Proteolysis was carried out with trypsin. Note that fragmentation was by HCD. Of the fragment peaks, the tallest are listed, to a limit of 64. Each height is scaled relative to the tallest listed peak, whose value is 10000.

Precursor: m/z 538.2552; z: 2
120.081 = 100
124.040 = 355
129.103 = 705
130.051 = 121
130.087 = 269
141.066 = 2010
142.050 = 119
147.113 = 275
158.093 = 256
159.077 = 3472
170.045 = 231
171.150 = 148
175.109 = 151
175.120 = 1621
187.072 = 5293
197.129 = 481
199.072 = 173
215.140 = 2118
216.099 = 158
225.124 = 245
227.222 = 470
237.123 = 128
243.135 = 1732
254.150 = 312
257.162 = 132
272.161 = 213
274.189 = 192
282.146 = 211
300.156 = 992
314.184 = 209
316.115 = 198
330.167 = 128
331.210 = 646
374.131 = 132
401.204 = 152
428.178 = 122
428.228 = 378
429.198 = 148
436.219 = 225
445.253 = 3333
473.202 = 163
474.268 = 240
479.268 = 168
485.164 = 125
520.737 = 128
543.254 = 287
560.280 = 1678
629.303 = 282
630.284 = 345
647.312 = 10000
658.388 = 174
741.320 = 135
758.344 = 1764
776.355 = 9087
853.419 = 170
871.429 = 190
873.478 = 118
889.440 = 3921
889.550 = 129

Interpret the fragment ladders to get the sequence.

The neutral mass of the precursor (m/z 538.2552, 2+) is 1074.496 Da.

Here is the y series, read from the C-terminus and starting from water plus a proton (19.018):
y1 175.120: +156.102 = R
y2 274.189: +99.069 = V
y3 331.210: +57.021 = G
y4 445.253: +114.043 = N
y5 560.280: +115.027 = D
y6 647.312: +87.032 = S
y7 776.355: +129.043 = E
y8 889.440: +113.085 = L/I
From the final y ion to the full peptide (MH+): 186.06 = possibly W, or A + D, or E + G (order not shown)

b series, read from the N-terminus, starting from a proton (1.007):
b 187.072: +186.065 = possibly W, or A + D, or E + G (order not shown)
b 300.156: +113.084 = L/I
b 429.198: +129.042 = E

Reading, N- to C-terminus: {186.065}LESDNGVR (unresolved stretches are given as masses). L = Leu or Ile.

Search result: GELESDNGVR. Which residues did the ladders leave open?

GE accounts for the 186.065 gap (calc. 186.064).
Calculated mass 1074.494 Da; observed 1074.496 Da.

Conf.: high, 99%
Ion assignments: 647.312 y6+; 776.355 y7+; 187.072 b2+; 889.440 y8+; 159.077 a2+; 445.253 y4+; 215.140 internal-EL-CO; 758.344 y7-H2O+; 243.135 internal-EL; 560.280 y5+; 175.120 y1+; 300.156 b3+; 331.210 y3+; 428.228 y4-NH3+; 630.284 y6-NH3+; 543.254 y5-NH3+; 629.303 y6-H2O+; 158.093 y1-NH3+; 225.124 internal-EL-H2O; 436.219 y8-H2O++; 272.161 a3+; 282.146 b3-H2O+; 314.184 y3-NH3+; 274.189 y2+; 871.429 y8-H2O+; 401.204 a4+; 429.198 b4+; 374.131 internal-SDNG; 257.162 y2-NH3+; 330.167 internal-LES